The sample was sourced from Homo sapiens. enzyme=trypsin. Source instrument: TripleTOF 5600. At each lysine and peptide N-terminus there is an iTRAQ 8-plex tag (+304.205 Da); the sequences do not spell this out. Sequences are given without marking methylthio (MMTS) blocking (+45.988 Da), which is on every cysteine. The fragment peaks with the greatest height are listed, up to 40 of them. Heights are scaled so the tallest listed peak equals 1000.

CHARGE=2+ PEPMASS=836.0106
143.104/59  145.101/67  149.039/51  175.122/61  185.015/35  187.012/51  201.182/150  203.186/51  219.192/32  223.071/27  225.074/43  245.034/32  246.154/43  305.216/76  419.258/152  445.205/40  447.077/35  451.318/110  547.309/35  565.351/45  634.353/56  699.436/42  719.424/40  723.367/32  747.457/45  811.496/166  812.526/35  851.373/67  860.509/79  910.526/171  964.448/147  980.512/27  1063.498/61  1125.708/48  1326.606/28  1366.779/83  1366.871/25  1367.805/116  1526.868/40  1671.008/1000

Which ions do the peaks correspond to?
175.122 y1, 246.154 y2, 419.258 b1, 547.309 b2, 634.353 b3, 811.496 y7, 860.509 b5, 1671.008 precursor

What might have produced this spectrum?
NQSLIPLLLEAR
Confidence: 0.99
Close rivals: n/a

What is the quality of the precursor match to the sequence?
The calculated value is m/z 836.0090, and the resulting error is +2.0 ppm.

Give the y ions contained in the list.
y1, y2 and y7.

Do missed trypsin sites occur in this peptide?
None were missed.